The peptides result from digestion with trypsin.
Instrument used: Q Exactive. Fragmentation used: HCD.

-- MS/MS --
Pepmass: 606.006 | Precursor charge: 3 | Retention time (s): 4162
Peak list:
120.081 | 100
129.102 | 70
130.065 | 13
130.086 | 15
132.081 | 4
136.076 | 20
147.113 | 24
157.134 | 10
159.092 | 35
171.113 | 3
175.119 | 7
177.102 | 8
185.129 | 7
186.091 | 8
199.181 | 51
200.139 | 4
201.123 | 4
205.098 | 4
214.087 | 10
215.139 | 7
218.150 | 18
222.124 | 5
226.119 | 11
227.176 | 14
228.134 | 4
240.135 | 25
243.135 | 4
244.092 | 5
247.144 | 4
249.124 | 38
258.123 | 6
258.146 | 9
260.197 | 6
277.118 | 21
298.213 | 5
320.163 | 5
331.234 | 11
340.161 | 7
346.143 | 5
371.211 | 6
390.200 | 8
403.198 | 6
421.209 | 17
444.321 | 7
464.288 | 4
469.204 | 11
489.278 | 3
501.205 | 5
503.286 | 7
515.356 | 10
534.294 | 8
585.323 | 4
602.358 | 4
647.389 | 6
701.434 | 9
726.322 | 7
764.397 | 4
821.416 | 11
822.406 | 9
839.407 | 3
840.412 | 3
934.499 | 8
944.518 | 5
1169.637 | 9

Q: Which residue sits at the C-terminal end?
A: Lysine, written K.

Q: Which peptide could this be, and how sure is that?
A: LLEKYPQNEWALLAK
Estimated confidence: 99%

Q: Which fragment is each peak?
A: y1 147.11, y2 218.15, y3 331.23, y4 444.32, y5 515.36, y6 701.43, y8 944.52, y10 1169.64, y10^2 585.32, b2 227.18, b5 647.39, y1-H2O 129.10, y1-NH3 130.09, y2-H2O 200.14, y2-NH3 201.12, a2 199.18, internal ALL 298.21, internal PQN 340.16, internal WAL 371.21, internal EKY-H2O 403.20, internal EKY 421.21, internal PQNE 469.20, internal LEKY 534.29, internal PQNEWA 726.32, imm. Y 136.08, imm. W 159.09
Another precursor seems to contribute: FELGGENGFLK, charge 2, m/z 605.81; its peaks: y2 260.20, b2 277.12, y4 464.29, y7 764.40, y8 821.42, y9 934.50